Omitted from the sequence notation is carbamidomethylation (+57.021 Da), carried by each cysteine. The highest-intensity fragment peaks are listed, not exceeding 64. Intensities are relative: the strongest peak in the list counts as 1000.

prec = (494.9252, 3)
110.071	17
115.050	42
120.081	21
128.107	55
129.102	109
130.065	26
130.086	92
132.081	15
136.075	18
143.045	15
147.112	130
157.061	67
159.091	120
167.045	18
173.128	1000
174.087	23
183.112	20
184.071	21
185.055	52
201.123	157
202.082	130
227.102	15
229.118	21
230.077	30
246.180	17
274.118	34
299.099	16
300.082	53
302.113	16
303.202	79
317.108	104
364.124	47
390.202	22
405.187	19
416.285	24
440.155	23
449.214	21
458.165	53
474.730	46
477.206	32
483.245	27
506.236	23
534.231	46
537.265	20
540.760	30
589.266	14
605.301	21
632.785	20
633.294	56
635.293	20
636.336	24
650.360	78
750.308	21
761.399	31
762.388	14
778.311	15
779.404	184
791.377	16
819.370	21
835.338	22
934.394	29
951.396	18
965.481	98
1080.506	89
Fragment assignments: y1+ +K = 147.112 | y3+ +NE = 390.202 | y4+ +F = 537.265 | y5+ +V = 636.336 | b2+ +ID = 229.118 | y1-H2O+ = 129.102 | y1-NH3+ = 130.086 | a2+ = 201.123 | H immonium = 110.071 | F immonium = 120.081
Ranked matches:
1) IDPEAAHIVFNEK [0.90]
Chemical formula: C67H103N17O21
Theoretical neutral mass: 1481.7514 Da
Mass error: +1.6 ppm
Cleavages seen: 5 of 12
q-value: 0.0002
Observed mass: 1481.754 Da

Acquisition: The enzyme used for digestion was trypsin. Data were collected with HCD fragmentation on Q Exactive.